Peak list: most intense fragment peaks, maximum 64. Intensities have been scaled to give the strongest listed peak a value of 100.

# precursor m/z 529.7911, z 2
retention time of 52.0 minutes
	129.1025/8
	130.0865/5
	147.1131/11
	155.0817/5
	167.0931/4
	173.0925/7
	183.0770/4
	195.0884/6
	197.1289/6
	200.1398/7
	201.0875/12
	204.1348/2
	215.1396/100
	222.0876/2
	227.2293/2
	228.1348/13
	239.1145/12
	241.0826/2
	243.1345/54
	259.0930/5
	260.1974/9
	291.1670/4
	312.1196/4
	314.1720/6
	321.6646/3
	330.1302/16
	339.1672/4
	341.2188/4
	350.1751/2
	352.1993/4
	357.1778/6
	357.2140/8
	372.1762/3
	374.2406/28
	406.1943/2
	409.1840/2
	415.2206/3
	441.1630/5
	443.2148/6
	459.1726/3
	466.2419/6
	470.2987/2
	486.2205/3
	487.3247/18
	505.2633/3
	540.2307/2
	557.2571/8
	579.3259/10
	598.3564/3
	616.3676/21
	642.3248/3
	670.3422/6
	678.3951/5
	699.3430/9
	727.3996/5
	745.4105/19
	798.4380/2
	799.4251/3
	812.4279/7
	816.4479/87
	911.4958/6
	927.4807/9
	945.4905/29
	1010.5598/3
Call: LEAEEINLK
Confidence: 0.99
Competing matches: n/a
Modified residues: none
Precursor mass error: +2.0 ppm
Intensity explained: 81%
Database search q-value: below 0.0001
Measured neutral mass: 1057.568 Da
Residues the ladder does not order: none
Peak annotations: 215.1396 (a2), 816.4479 (y7), 243.1345 (b2), 945.4905 (y8), 374.2406 (y3), 616.3676 (y5), 745.4105 (y6), 487.3247 (y4), 330.1302 (int. EAE), 228.1348 (int. IN), 201.0875 (int. EA), 147.1131 (y1), 927.4807 (y8-H2O), 260.1974 (y2), 357.2140 (y3-NH3), 129.1025 (y1-H2O), 173.0925 (int. EA-CO), 200.1398 (int. IN-CO), 443.2148 (b4), 314.1720 (b3), 357.1778 (int. EIN), 259.0930 (int. EE), 727.3996 (y6-H2O), 130.0865 (y1-NH3), 183.0770 (int. EA-H2O), 339.1672 (int. EIN-H2O), 312.1196 (int. EAE-H2O), 341.2188 (int. INL), 459.1726 (int. EAEE), 598.3564 (y5-H2O), 486.2205 (int. EEIN), 415.2206 (a4), 799.4251 (y7-NH3), 372.1762 (int. EEI), 241.0826 (int. EE-H2O), 798.4380 (y7-H2O), 470.2987 (y4-NH3)

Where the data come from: Sample species: Danio rerio. Anti-GFP agarose immunoprecipitation from oocyte or embryo lysates, on-bead tryptic digestion; nanoLC (PepMap C18, 120 min gradient) on Orbitrap Exploris 480 or Orbitrap Eclipse with FAIMS, data-dependent acquisition. Proteins were proteolysed with trypsin. Frag. method: HCD.